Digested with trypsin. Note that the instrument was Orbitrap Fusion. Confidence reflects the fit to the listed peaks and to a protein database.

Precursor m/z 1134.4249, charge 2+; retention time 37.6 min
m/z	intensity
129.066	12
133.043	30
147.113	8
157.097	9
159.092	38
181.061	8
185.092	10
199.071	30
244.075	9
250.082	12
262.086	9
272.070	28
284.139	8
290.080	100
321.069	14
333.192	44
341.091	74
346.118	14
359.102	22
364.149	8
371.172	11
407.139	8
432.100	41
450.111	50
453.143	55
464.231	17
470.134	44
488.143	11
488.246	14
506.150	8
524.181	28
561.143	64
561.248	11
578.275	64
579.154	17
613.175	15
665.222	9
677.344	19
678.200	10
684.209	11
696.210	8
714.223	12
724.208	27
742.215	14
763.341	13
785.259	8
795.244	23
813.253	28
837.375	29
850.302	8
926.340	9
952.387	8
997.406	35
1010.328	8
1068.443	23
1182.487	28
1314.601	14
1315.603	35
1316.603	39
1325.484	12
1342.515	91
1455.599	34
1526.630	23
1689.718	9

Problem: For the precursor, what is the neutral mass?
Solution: Mass (neutral) 2266.835 Da, computed as (m/z − 1.00728) × 2.

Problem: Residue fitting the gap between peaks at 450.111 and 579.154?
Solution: The distance between the peaks is 129.043, which fits the residue mass of glutamate (E), 129.043.

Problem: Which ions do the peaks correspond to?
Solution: {"147.113": "y1 +K", "333.192": "y2 +W", "464.231": "y3 +M", "578.275": "y4 +N", "677.344": "y5 +V", "837.375": "y6 +C[+57.0215]", "997.406": "y7 +C[+57.0215]", "1068.443": "y8 +A", "1182.487": "y9 +N", "1342.515": "y10 +C[+57.0215]", "1455.599": "y11 +I", "1526.630": "y12 +A", "290.080": "b2 +EC[+57.0215]", "450.111": "b3 +C[+57.0215]", "579.154": "b4 +E", "742.215": "b5 +Y", "813.253": "b6 +A", "926.340": "b7 +I", "561.248": "y4-17", "1325.484": "y10-17", "272.070": "b2-18", "432.100": "b3-18", "561.143": "b4-18", "724.208": "b5-18", "795.244": "b6-18", "262.086": "a2", "714.223": "a5", "785.259": "a6", "321.069": "int. C[+57.0215]C[+57.0215]", "346.118": "int. C[+57.0215]NA", "364.149": "int. EYA", "453.143": "int. C[+57.0215]EY", "506.150": "int. C[+57.0215]NAC[+57.0215]", "524.181": "int. C[+57.0215]EYA", "613.175": "int. C[+57.0215]C[+57.0215]EY", "133.043": "immonium C(cam)", "159.092": "immonium W"}

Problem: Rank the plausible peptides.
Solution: {"EC[+57.0215]C[+57.0215]EYAIC[+57.0215]NAC[+57.0215]C[+57.0215]VNMWK": "99%"}

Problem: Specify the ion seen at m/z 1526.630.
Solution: For m/z 1526.630, the assignment is y12: the last 12 residues (AICNACCVNMWK), charge 1+.

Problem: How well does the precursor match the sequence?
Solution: Error in ppm: -1.9 (calculated m/z 1134.4271).

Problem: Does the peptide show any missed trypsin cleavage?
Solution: Zero.